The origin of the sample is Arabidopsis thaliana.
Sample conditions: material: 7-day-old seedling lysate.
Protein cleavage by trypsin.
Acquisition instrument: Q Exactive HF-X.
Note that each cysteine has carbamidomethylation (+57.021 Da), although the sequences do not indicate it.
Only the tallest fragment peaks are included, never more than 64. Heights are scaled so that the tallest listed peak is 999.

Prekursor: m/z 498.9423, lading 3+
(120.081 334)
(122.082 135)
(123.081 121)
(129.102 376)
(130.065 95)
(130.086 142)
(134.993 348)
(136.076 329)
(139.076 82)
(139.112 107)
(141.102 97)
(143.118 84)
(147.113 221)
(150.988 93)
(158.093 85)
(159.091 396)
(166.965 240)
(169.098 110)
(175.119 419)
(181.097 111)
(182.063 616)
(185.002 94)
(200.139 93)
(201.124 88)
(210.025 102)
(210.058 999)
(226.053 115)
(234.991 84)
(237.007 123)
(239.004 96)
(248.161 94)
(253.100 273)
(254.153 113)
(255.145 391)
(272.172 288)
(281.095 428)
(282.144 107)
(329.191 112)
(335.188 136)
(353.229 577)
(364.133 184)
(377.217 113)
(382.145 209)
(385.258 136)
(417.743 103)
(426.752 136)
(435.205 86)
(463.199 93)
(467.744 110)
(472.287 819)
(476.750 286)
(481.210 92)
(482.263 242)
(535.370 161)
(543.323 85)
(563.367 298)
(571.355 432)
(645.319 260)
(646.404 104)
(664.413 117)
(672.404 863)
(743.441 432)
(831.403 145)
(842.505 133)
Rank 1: RPVPLTWYFSTK (almost certain, 99%)
Modifications: none
Molecular formula: C73H107N17O17
Calculated mass: 1493.8031 Da
Share of listed intensity explained: 27%
Cleavages seen: 8 of 11
Precursor neutral mass: 1493.805 Da
Marked peaks:
imm. F 120.081
y1-H2O+ 129.102
y1-NH3+ 130.086
imm. Y 136.076
y1+ 147.113
imm. W 159.091
y2+ 248.161
y3+ 335.188
b3+ 353.229
y4+ 482.263
a5+ 535.370
b5+ 563.367
y5+ 645.319
b6-H2O+ 646.404
b6+ 664.413
y6+ 831.403